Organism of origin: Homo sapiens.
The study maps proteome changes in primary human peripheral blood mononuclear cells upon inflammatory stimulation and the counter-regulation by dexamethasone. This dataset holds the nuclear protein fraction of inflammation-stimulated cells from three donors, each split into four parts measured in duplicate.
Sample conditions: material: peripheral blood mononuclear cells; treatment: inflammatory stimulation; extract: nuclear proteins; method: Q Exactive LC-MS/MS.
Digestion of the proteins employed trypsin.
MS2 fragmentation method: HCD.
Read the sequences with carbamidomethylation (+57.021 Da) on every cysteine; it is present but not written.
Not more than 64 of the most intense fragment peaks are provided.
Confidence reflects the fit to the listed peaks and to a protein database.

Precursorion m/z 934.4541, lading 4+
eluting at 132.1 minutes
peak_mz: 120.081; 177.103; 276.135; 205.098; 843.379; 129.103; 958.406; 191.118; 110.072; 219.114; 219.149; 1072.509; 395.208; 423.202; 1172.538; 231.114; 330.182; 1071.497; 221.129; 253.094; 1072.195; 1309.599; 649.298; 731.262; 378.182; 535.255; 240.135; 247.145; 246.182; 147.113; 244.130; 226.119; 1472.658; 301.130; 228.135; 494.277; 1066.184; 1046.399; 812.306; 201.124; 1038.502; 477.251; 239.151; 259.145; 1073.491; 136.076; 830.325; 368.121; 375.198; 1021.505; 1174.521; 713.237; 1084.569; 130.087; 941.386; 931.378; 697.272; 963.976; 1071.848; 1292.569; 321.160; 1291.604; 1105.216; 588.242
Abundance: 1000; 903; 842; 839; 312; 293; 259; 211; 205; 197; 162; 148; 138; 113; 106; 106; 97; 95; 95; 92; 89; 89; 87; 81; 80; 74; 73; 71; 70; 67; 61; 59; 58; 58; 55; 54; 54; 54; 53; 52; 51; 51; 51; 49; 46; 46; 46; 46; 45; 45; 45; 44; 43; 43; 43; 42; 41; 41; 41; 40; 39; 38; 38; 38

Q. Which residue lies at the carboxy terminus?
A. K (lysine).

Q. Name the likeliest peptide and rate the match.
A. {"GFAFVTFDDHDTVDKIVVQKYHTIN[+0.9840]GHNCEVK": "high"}

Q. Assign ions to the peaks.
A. 110.072 Imm-H | 120.081 Imm-F | 129.103 y1-18 | 130.087 y1-17 | 136.076 Imm-Y | 147.113 y1 | 177.103 a2 | 191.118 FA-28 internal | 201.124 VT internal | 205.098 b2 | 219.114 FA internal | 219.149 FV-28 internal | 228.135 VQ internal | 244.130 DK internal | 246.182 y2 | 247.145 FV internal | 253.094 DH internal | 276.135 b3 | 301.130 YH internal | 368.121 DDH internal | 395.208 a4 | 423.202 b4 | 535.255 y4 | 649.298 y5 | 843.379 y7 | 941.386 y8-17 | 958.406 y8 | 963.976 y16^2 | 1071.497 y9 | 1071.848 y27^3 | 1084.569 y18^2 | 1172.538 y10 | 1292.569 y11-17 | 1309.599 y11 | 1472.658 y12

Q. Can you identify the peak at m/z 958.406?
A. Ion: y8. m/z: 958.406. Corresponds to the last 8 residues (NGHNCEVK), charge 1+.